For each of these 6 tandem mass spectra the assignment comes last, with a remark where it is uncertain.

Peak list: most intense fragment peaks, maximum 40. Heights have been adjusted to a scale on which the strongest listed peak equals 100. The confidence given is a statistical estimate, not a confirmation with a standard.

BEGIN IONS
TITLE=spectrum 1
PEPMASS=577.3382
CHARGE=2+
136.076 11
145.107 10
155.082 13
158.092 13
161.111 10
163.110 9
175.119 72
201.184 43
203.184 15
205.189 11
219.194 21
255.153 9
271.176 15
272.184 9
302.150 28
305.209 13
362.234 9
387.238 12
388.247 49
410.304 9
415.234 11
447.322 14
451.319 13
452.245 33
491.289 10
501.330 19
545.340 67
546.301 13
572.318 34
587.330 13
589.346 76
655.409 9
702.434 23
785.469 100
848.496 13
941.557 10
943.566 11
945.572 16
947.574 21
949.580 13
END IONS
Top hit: (itraq8)-M(ox)IPGFIR (prob. 50%)
Observed mass: 1152.662 Da
Interpreted peaks:
158.092	y1-NH3
175.119	y1
271.176	y2-NH3
302.150	int. PGF
415.234	int. IPGF
452.245	b1
501.330	b2-CH4SO
545.340	precursor-CH4SO^2+
572.318	y5-NH3
589.346	y5
655.409	b4-CH4SO
702.434	y6

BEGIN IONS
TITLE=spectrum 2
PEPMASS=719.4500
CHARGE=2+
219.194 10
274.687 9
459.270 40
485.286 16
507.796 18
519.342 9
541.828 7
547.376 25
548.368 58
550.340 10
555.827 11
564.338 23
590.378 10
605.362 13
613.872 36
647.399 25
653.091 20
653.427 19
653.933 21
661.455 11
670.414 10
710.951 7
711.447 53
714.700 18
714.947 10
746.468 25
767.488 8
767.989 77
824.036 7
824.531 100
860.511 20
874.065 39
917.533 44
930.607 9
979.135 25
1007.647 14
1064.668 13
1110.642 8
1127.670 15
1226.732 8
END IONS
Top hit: no reliable match
Observed mass: 1436.885 Da

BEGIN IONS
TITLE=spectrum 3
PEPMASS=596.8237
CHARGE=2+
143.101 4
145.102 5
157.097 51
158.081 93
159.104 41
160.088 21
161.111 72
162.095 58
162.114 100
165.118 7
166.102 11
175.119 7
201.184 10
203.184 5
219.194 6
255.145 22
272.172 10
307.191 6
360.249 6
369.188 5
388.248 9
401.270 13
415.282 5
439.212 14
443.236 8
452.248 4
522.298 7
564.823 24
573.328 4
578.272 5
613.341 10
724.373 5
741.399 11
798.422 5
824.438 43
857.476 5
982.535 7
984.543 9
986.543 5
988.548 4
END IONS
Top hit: (itraq8)-M(ox)QGIGNPR (prob. 90%)
Modified residues: an iTRAQ 8-plex tag on the N-terminus and oxidation on M1
Intensity explained: 16%
Protein's organism: Phaeodactylum tricornutum
Observed mass: 1191.633 Da
Interpreted peaks:
175.119	y1
255.145	y2-NH3
272.172	y2
369.188	y3-NH3
443.236	y4
452.248	b1
564.823	precursor-CH4SO^2+
573.328	b3-CH4SO
613.341	y6
724.373	y7-NH3
741.399	y7
857.476	b6-CH4SO

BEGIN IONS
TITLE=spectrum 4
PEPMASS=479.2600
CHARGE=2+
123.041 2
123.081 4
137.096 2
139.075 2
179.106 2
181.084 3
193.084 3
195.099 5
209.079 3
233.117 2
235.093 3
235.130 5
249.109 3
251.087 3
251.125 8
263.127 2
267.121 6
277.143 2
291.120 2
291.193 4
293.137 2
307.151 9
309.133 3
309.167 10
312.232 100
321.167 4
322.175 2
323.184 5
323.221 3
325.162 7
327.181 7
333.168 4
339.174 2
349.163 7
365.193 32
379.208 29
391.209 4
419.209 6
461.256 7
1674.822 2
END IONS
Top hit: not identified
Observed mass: 956.505 Da

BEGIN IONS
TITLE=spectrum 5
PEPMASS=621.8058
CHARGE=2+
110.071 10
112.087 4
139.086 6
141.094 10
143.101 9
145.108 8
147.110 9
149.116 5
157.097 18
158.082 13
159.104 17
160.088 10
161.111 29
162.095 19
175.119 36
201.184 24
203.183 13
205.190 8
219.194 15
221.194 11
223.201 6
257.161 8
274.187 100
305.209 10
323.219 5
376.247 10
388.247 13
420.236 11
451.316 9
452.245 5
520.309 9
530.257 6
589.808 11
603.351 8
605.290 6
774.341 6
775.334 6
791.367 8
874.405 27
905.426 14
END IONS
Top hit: (itraq8)-M(ox)WSEDVR (prob. 70%)
Observed mass: 1241.597 Da
Interpreted peaks:
112.087	Imm-R-NH3
175.119	y1
257.161	y2-NH3
274.187	y2
452.245	b1
589.808	precursor-CH4SO^2+
605.290	y5
774.341	y6-NH3
791.367	y6
905.426	b5-CH4SO

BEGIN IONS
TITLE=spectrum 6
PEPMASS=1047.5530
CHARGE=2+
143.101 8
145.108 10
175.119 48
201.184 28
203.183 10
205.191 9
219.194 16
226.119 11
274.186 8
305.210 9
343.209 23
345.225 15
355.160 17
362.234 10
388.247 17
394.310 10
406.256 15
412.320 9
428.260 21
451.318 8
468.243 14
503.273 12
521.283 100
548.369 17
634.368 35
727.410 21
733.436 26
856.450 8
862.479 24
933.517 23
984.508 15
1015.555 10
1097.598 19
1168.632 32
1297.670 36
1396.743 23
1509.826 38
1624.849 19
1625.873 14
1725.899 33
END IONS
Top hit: (itraq8)-TDLVEALQEAVEM(ox)AVR (prob. 99%)
Modified residues: an iTRAQ 8-plex tag on the N-terminus and oxidation on M13
Intensity explained: 65%
Protein's organism: Phaeodactylum tricornutum
Observed mass: 2093.091 Da
Interpreted peaks:
175.119	y1
274.186	y2
305.210	intact tag
345.225	y3
406.256	b1
428.260	y4-CH4SO
503.273	b2-H2O
521.283	b2
634.368	b3
727.410	y7-CH4SO
733.436	b4
856.450	y8-CH4SO
862.479	b5
933.517	b6
984.508	y9-CH4SO
1015.555	precursor-CH4SO^2+
1168.632	y11-CH4SO
1297.670	y12-CH4SO
1396.743	y13-CH4SO
1509.826	y14-CH4SO
1624.849	y15-CH4SO

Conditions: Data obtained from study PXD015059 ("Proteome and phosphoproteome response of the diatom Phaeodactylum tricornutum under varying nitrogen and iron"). Taxon: Phaeodactylum tricornutum. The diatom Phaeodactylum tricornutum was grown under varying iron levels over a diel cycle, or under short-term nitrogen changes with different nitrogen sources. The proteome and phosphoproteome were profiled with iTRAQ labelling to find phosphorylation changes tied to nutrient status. The peptides come from proteins digested with trypsin. Data acquired on LTQ Orbitrap Velos.